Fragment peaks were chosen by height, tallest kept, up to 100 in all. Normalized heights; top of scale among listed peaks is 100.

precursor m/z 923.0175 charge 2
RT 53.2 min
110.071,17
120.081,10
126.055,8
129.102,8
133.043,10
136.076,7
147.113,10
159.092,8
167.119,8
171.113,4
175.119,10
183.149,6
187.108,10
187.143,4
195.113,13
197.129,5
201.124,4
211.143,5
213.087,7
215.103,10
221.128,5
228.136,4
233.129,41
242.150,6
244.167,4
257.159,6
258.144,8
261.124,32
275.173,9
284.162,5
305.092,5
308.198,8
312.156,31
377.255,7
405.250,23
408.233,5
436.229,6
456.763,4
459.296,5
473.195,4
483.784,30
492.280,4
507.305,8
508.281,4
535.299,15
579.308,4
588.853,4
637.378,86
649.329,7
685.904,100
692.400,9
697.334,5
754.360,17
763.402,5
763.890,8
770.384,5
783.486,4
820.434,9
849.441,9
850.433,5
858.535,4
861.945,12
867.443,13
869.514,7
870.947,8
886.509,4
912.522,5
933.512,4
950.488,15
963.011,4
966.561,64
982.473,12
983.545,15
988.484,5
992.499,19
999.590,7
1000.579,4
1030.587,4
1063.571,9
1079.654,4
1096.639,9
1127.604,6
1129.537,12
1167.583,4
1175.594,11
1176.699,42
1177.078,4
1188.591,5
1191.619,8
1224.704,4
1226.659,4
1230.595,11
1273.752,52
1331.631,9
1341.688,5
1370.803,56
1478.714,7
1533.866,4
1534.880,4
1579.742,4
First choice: DVPYPPPLPPAIEAIQK (99%)
Modifications: none
Monoisotopic mass: 1844.0084 Da
Error: +6.5 ppm
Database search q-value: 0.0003
Measured neutral mass: 1844.020 Da
Residues whose order the peaks leave open: D1-V2, P10-E13, A14-I15
Explained peaks: 147.113 -> y1, 275.173 -> y2, 459.296 -> y4, 869.514 -> y8, 966.561 -> y9, 483.784 -> y9(2+), 1079.654 -> y10, 1176.699 -> y11, 588.853 -> y11(2+), 1273.752 -> y12, 637.378 -> y12(2+), 1370.803 -> y13, 685.904 -> y13(2+), 1533.866 -> y14, 215.103 -> b2, 312.156 -> b3, 129.102 -> y1-H2O, 257.159 -> y2-H2O, 258.144 -> y2-NH3, 187.108 -> a2, 284.162 -> a3, 167.119 -> PP-CO internal, 183.149 -> PL-CO internal, 195.113 -> PP internal, 197.129 -> VP internal, 211.143 -> PL internal, 233.129 -> PY-CO internal, 242.150 -> IQ internal, 261.124 -> PY internal, 308.198 -> PPL internal, 405.250 -> PPPL internal, 508.281 -> PPAIE internal, 136.076 -> imm. Y, 1534.880 -> y14+i
Another precursor seems to contribute: LGQHVPTLHPTSEELTIAGMTFTTFDLGGHEQAR [z=4] - 171.113 -> b2, 175.119 -> y1, 436.229 -> b4, 535.299 -> b5, 697.334 -> y6, 754.360 -> y7, 867.443 -> y8, 982.473 -> y9, 983.545 -> b9, 1129.537 -> y10, 1230.595 -> y11, 1331.631 -> y12, 1579.742 -> y14

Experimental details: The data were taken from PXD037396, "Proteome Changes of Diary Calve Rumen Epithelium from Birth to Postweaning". organism=Bos taurus. Recorded for this sample: strain: Holstein; material: rumen epithelium. Proteolysis was carried out with trypsin. Acquisition: HCD on Q Exactive HF.